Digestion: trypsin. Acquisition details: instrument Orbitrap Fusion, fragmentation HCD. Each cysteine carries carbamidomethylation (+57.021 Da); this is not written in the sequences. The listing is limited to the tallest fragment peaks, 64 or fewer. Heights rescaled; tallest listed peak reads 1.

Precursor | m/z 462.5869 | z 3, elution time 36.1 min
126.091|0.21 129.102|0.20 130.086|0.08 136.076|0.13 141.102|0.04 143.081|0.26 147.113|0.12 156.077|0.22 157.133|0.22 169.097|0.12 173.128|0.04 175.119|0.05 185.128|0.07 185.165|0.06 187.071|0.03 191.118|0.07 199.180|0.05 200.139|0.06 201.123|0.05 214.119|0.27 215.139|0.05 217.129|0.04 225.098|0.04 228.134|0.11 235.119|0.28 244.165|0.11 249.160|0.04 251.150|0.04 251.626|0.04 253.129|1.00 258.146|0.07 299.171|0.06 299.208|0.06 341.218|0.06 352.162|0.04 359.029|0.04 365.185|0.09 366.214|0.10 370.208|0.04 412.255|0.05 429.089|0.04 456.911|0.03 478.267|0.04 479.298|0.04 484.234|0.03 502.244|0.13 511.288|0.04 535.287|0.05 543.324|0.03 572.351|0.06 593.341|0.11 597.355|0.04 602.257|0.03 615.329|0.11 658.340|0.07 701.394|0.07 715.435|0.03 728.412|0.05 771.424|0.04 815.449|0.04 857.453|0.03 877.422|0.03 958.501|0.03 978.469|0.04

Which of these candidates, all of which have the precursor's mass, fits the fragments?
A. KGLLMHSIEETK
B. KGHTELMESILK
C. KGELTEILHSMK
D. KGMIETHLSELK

C, that is, KGELTEILHSMK.

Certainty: 0.98
Matched peaks: y1 = 147.113; y3 = 365.185; y4 = 502.244; y4^2 = 251.626; y5 = 615.329; y6 = 728.412; y7 = 857.453; y8 = 958.501; b6 = 658.340; b7 = 771.424; b9^2 = 511.288; y1-H2O = 129.102; y1-NH3 = 130.086; y4-H2O = 484.234; b2-NH3 = 169.097; prec-NH3^3 = 456.911